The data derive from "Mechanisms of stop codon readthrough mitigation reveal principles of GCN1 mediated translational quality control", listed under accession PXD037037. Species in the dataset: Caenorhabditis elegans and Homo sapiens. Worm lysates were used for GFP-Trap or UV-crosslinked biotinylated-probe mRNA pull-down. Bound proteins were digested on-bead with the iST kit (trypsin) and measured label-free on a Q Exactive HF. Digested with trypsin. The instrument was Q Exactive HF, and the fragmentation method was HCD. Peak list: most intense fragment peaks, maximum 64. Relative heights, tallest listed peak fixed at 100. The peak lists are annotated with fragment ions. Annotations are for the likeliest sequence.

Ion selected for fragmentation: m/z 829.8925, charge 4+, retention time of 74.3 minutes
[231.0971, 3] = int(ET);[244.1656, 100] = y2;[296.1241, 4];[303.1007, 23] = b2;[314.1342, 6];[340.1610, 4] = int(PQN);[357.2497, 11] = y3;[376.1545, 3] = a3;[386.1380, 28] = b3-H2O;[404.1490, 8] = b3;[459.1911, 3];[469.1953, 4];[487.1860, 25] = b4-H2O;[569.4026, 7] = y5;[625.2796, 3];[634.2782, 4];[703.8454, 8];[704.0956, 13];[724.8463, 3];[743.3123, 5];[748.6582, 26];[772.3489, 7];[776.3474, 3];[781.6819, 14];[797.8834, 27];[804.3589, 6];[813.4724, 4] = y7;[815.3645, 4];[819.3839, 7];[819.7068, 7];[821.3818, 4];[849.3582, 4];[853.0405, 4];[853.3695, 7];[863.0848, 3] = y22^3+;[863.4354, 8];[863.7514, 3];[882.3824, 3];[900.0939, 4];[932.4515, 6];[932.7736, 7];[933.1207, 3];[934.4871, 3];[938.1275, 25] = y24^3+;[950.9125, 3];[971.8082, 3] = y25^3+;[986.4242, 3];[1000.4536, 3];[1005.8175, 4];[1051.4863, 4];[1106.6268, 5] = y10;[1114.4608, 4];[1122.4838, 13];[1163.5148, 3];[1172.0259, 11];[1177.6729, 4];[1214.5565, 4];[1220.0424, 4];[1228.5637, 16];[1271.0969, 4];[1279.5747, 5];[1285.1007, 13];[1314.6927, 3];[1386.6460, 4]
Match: [Acetyl]-METTPQNEHNEHQQQQHAGHVEDVLLPK
Match probability: 0.90
PTMs: acetylation on the N-terminus
Chemical formula: C139H214N44O49S
Mass error: +2.5 ppm
Share of listed intensity explained: 44%
Residues the ladder does not order: M1-E2, P5-Q6, N7-A18, G19-V21, E22-D23, V24-L25, P27-K28